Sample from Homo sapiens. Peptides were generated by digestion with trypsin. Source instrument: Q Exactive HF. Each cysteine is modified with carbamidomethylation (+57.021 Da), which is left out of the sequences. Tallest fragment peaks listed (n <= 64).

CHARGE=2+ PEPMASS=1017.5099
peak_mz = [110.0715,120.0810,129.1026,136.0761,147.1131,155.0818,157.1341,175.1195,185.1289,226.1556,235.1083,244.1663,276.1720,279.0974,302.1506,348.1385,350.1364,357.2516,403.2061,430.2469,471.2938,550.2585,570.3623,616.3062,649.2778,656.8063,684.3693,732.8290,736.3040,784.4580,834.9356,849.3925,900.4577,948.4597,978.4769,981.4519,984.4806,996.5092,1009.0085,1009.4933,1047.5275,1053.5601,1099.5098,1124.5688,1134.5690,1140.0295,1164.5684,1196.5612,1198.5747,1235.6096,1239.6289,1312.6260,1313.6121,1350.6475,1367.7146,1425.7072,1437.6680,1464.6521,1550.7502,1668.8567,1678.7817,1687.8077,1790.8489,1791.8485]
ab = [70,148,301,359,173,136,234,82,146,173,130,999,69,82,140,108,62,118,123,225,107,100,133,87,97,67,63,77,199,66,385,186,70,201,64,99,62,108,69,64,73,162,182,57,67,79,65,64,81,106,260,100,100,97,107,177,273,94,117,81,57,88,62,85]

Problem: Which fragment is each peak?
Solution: 147.1131 = y1 +K | 244.1663 = y2 +P | 357.2516 = y3 +L | 471.2938 = y4 +N | 570.3623 = y5 +V | 784.4580 = y7 +VD | 1053.5601 = y10 +GPD | 1239.6289 = y12 +GE | 1367.7146 = y13 +K | 684.3693 = y13²⁺ | 1668.8567 = y16 +PGF | 834.9356 = y16²⁺ | 900.4577 = y17²⁺ +M | 235.1083 = b2 +FS | 981.4519 = b9 | 1464.6521 = b14 | 732.8290 = b14²⁺ | 1790.8489 = b17 +VNL | 129.1026 = y1-H2O | 226.1556 = y2-H2O | 348.1385 = b3-H2O | 649.2778 = b6-H2O | 155.0818 = internal PG | 276.1720 = internal FK | 302.1506 = internal PGF | 430.2469 = internal PGFK | 616.3062 = internal PGFKGE | 120.0810 = imm. F | 1791.8485 = b17 M+1

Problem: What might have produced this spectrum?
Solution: FSMPGFKGEGPDVDVNLPK (confidence 99%)

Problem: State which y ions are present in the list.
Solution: y1, y2, y3, y4, y5, y7, y10, y12, y13, y16 and y17.

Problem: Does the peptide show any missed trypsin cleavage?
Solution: No cut occurred after K7, so the count is 1.

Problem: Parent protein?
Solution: Neuroblast differentiation-associated protein AHNAK (AHNAK, Q09666), residues 3030 to 3048.